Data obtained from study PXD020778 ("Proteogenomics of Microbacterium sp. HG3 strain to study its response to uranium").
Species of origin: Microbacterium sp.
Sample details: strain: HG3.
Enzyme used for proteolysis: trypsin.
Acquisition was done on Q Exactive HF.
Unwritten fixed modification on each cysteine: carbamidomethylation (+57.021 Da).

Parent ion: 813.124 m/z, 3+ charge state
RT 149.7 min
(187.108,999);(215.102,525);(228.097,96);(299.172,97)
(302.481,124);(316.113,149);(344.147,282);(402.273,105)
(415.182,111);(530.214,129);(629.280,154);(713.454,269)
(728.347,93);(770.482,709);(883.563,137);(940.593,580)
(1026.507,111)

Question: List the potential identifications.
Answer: DVEADVVLNAITGSIGLGPTLAALK (confidence 0.99)

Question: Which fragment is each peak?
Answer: 402.273 (y4) | 713.454 (y7) | 770.482 (y8) | 883.563 (y9) | 940.593 (y10) | 215.102 (b2) | 344.147 (b3) | 415.182 (b4) | 530.214 (b5) | 629.280 (b6) | 728.347 (b7) | 1026.507 (b10) | 187.108 (a2) | 299.172 (internal LNA) | 316.113 (internal EAD)